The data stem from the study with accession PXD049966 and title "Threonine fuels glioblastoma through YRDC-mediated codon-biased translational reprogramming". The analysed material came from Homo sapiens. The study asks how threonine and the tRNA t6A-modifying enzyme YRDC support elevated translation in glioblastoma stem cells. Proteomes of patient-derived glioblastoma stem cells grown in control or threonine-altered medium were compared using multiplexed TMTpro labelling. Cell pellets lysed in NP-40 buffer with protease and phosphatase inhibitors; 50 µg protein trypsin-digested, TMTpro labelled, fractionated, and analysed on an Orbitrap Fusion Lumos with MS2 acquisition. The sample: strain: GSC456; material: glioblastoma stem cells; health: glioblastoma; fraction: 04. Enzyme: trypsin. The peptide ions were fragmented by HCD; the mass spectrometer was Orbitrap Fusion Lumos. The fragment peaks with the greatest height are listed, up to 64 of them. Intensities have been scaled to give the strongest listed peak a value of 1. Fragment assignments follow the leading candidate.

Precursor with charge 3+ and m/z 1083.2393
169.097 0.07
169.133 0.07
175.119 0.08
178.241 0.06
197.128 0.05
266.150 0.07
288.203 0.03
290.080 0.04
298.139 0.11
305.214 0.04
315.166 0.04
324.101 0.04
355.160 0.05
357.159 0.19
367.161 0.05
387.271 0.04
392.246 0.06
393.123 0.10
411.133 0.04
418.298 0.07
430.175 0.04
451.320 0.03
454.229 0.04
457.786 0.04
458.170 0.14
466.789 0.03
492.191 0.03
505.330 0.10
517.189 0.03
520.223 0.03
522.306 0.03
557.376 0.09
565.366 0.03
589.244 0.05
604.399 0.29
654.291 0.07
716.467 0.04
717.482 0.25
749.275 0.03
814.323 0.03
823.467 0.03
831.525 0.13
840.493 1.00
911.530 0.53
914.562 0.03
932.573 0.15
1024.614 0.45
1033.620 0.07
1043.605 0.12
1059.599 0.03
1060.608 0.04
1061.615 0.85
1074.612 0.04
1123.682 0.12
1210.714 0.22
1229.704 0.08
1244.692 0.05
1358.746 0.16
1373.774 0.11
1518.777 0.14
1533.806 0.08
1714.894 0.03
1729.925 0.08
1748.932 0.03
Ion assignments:
- 169.097: PA internal
- 169.133: PV-CO internal
- 175.119: y1
- 197.128: PV internal
- 288.203: y2
- 290.080: EC(cam) internal
- 298.139: EPA internal
- 305.214: cleaved tag
- 324.101: C(cam)Y internal
- 355.160: APGE internal
- 357.159: C(cam)PV internal
- 387.271: y3
- 392.246: b1
- 393.123: C(cam)YS-H2O internal
- 411.133: C(cam)YS internal
- 454.229: PGEAV internal
- 458.170: PAEC(cam) internal
- 505.330: b2
- 517.189: C(cam)PVC(cam) internal
- 520.223: PVC(cam)Y internal
- 557.376: y5
- 604.399: b3
- 654.291: PAEC(cam)PV internal
- 717.482: b4
- 823.467: y8-NH3
- 831.525: b5
- 840.493: y8
- 911.530: y9
- 914.562: b6-H2O
- 932.573: b6
- 1024.614: y10
- 1033.620: a7
- 1043.605: b7-H2O
- 1061.615: b7
- 1123.682: y11
- 1210.714: y12
- 1229.704: b9
- 1358.746: b10
- 1373.774: y13
- 1518.777: b11
- 1533.806: y14
- 1714.894: b13
- 1729.925: y16
Rank 1: (tmtpro)-SLVLNTEPAEC(cam)PVC(cam)YSVLAPGEAVVLR (confidence 99%)
Mods: a TMTpro tag on the N-terminus, carbamidomethylation on C11 and carbamidomethylation on C14 | Formula: C137[13C]7H236N34[15N]2O44S2 | Precursor error: +0.2 ppm | Backbone bonds with an ion: 21 of 26 | Protein match: RanBP-type and C3HC4-type zinc finger-containing protein 1 (RBCK1, Q9BYM8) | Position in protein: 272-298 | Neutral mass: 3246.696 Da